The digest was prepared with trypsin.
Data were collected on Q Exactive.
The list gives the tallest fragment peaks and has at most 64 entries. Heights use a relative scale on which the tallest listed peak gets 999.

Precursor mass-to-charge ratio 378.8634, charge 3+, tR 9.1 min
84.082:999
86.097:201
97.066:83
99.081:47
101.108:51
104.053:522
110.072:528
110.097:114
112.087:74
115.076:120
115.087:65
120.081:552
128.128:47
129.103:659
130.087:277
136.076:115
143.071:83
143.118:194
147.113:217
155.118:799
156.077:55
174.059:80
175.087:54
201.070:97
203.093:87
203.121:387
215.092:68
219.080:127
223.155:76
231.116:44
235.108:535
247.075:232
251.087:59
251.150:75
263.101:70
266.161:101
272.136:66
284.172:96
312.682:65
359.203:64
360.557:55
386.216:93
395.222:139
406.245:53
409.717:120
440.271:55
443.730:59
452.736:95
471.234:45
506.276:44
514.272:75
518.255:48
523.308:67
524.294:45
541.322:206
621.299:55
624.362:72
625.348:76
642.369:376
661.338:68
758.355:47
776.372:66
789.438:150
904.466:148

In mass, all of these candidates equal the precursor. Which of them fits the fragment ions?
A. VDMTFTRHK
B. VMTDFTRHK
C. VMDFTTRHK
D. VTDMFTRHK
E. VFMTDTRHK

C. Matched ions (b and y): 7 for A, 8 for B, 11 for C, 5 for D and 5 for E.

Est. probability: 99%
Fragment assignments:
- immonium K-NH3, 84.082
- immonium K, 101.108
- immonium M, 104.053
- immonium H, 110.072
- immonium R-NH3, 112.087
- immonium F, 120.081
- y1-H2O, 129.103
- y1-NH3, 130.087
- y1, 147.113
- a2, 203.121
- internal-MD-CO, 219.080
- b2, 231.116
- internal-DF-CO, 235.108
- internal-MD, 247.075
- internal-DF, 263.101
- y2-H2O, 266.161
- y2, 284.172
- y5-H2O^2+, 312.682
- internal-TTR, 359.203
- y6-H2O^2+, 386.216
- y6^2+, 395.222
- y3, 440.271
- y7-H2O^2+, 443.730
- y7^2+, 452.736
- internal-FTTR, 506.276
- y8^2+, 518.255
- y4-H2O, 523.308
- y4-NH3, 524.294
- y4, 541.322
- y5-H2O, 624.362
- y5-NH3, 625.348
- y5, 642.369
- y6, 789.438
- y7, 904.466